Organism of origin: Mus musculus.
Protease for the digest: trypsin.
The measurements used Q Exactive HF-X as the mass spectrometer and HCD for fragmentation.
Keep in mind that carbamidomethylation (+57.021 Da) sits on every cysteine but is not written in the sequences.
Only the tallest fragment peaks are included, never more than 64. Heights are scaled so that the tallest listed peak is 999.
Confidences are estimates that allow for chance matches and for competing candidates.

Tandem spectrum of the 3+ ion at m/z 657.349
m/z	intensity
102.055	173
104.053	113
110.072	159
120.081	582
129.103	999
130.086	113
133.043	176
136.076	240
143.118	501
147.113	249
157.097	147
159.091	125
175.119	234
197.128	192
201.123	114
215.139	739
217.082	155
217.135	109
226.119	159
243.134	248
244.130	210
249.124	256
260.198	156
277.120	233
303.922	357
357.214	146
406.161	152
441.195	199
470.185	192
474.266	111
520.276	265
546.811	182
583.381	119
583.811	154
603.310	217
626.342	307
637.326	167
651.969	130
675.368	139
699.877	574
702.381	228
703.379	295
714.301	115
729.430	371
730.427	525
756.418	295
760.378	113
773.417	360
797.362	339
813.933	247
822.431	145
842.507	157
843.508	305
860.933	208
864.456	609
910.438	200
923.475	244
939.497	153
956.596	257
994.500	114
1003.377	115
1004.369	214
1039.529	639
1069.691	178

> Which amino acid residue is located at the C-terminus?
It is lysine (K).

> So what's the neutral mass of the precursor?
In daltons, 1969.025, from (m/z − 1.00728) × 3.

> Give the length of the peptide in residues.
17 residues.

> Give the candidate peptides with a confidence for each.
EITDLFAQLHVSSRPEK
Match probability: 0.99
Also possible: none

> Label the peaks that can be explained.
129.103 is y1-H2O; 215.139 is a2; 864.456 is y15++; 120.081 is F immonium; 699.877 is y12++; 626.342 is y11++; 756.418 is y13++; 703.379 is y6; 147.113 is y1; 243.134 is b2; 813.933 is y14++; 441.195 is b4-H2O; 102.055 is a1; 110.072 is H immonium; 939.497 is y8; 130.086 is y1-NH3
Likely interfering peptide: FEELCSDLFR (2+, m/z 658.30): 175.119 is y1; 277.120 is b2; 406.161 is b3; 637.326 is y5; 797.362 is y6; 910.438 is y7